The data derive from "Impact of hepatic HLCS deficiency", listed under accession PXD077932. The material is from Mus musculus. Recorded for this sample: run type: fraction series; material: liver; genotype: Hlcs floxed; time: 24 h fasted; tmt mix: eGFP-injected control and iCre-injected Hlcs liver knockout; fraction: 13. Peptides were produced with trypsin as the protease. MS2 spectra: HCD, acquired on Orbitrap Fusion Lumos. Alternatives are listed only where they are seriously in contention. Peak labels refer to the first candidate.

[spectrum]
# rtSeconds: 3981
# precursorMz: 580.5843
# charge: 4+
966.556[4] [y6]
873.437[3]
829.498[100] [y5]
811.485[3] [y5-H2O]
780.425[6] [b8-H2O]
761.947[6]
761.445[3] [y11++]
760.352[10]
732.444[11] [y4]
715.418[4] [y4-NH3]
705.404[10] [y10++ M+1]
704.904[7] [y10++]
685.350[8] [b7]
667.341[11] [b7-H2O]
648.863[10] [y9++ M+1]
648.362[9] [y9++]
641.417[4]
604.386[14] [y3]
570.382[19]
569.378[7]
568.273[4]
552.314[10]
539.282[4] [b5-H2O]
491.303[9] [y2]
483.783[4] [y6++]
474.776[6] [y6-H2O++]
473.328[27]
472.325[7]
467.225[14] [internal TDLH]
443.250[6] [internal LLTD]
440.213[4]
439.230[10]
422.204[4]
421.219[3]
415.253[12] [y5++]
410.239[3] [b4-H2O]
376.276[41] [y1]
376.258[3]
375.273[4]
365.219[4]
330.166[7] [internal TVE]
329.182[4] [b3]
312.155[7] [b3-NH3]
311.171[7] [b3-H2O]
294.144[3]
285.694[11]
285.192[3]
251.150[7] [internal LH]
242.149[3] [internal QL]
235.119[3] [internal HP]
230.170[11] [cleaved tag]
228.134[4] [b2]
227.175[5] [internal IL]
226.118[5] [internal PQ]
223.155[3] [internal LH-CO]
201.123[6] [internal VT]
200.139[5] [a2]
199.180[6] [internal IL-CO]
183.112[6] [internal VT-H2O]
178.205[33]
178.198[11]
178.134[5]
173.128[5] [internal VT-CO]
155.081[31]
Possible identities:
#1 QVTVEAGILLTDLHPQLDK(+229.16), 99%
Modified residues: a TMT 6/10/11-plex tag on K19
Elemental formula: C101[13C]4H176N25[15N]O32
Error: +1.4 ppm
Intensity explained: 64%
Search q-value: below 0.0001
Source protein: L-gulonolactone oxidase (Gulo, P58710)
Taxon: Mus musculus
Observed mass: 2318.308 Da
Residues the ladder does not order: Q1-V2, V4-G7, T11-L13